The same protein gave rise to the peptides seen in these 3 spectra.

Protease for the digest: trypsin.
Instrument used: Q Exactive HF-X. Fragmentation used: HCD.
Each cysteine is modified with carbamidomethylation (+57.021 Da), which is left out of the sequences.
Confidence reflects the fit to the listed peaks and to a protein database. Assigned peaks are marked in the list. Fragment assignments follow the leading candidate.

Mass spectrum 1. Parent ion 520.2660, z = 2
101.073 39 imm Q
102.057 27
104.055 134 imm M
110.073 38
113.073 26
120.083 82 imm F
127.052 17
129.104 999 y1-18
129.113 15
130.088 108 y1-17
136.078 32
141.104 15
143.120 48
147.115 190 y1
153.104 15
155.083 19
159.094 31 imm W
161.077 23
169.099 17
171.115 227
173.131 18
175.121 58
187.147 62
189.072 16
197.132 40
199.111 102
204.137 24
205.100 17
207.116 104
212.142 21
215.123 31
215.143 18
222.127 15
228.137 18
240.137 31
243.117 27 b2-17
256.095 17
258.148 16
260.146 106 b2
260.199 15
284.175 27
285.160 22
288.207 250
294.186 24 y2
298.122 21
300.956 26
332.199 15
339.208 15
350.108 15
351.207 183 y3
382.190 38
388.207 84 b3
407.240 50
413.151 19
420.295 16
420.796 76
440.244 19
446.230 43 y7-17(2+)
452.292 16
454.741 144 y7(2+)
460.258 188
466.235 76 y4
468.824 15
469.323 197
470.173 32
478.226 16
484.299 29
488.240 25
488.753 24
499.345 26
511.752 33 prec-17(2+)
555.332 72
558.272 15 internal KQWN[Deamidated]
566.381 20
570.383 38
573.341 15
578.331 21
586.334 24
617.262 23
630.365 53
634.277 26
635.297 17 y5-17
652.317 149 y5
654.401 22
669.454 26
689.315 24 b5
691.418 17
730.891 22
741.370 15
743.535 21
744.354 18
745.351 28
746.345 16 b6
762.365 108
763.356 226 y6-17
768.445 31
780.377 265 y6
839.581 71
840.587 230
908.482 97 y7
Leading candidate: MKQWN[Deamidated]GFK
Estimated probability: 0.99

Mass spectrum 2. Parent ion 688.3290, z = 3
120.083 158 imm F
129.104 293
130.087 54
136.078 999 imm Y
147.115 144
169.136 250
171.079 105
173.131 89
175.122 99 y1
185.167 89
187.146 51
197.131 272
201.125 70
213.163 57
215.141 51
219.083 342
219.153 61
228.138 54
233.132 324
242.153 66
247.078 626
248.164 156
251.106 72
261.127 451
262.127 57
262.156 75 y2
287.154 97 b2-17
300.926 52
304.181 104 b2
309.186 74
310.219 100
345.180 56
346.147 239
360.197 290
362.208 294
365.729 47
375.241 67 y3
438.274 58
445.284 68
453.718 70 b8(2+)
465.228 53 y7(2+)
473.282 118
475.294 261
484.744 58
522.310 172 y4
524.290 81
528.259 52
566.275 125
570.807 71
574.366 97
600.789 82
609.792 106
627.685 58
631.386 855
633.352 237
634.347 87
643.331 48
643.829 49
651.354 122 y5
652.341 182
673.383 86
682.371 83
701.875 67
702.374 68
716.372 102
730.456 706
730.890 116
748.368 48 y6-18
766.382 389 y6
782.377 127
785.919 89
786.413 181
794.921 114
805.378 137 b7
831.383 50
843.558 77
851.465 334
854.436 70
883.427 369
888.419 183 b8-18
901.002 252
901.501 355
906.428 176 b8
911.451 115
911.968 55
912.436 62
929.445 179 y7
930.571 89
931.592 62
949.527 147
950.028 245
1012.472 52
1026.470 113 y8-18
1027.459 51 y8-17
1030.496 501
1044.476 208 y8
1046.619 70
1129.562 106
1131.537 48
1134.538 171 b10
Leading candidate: FRPMTGDTLDYN[Deamidated]EFISR
Estimated probability: 0.98

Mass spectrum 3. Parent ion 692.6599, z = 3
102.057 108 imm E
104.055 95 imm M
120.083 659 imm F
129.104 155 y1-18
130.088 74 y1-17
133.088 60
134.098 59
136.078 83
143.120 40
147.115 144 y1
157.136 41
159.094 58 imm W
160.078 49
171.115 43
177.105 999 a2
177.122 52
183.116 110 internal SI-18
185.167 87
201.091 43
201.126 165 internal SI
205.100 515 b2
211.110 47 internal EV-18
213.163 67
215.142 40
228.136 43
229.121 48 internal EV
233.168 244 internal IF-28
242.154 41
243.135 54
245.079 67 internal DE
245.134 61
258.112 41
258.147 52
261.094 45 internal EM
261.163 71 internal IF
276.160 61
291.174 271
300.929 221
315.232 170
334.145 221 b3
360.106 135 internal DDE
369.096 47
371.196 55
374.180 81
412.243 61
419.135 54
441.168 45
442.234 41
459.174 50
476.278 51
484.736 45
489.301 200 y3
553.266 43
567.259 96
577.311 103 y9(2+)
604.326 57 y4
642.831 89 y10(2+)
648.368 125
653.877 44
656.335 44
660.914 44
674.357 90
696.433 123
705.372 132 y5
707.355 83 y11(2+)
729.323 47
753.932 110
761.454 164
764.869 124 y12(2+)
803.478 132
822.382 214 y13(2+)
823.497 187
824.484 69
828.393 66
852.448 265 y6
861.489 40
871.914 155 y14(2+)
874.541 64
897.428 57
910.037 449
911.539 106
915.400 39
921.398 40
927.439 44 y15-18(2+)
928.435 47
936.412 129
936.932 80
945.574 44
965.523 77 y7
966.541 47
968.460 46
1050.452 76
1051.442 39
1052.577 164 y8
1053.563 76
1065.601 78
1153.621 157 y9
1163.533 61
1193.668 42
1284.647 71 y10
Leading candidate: GFEVDDEMTSIFTDWRK
Estimated probability: 0.99

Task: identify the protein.
Formate acetyltransferase (pflB, A0AAW9KBM5, Carnobacterium maltaromaticum).

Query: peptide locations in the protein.
MKQWNGFK (1-8), GFEVDDEMTSIFTDWRK (119-135), FRPMTGDTLDYNEFISR (451-467).

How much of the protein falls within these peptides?
The covered part amounts to 42 of 748 residues (6%).